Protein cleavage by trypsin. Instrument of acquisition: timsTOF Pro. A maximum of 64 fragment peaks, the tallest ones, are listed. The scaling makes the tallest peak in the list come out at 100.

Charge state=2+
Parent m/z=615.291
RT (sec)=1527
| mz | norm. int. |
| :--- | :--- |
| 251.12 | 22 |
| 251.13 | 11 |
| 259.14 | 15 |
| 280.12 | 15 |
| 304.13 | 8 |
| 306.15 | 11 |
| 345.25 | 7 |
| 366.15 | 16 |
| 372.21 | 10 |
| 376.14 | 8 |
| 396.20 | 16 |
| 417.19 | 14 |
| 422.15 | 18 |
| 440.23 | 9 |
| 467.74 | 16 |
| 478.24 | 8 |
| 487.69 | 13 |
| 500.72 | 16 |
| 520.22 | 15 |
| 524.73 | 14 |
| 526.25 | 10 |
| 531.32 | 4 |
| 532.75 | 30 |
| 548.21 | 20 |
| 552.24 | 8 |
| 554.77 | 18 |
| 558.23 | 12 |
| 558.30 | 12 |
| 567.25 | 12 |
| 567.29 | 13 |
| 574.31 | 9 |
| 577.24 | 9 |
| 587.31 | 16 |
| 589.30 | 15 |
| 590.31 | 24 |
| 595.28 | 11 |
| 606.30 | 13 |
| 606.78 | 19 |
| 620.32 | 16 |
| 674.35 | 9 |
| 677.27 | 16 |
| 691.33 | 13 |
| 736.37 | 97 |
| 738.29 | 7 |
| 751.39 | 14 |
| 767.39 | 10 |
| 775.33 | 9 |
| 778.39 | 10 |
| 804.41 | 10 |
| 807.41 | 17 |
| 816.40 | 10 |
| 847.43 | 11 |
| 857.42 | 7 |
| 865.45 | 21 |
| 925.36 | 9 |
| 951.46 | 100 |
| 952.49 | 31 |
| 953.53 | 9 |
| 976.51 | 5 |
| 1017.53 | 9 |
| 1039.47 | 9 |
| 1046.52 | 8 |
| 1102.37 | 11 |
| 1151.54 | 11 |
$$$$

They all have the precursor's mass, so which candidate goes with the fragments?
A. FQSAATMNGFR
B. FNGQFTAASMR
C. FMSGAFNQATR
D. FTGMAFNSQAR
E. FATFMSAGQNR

(C)

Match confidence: 99%
Annotated peaks: 951.46 -> y9, 736.37 -> y6, 532.75 -> y10-H2O++, 251.12 -> a2, 606.78 -> prec-NH3++, 807.41 -> y7, 366.15 -> b3, 259.14 -> y2-NH3, 589.30 -> y5, 738.29 -> b7-NH3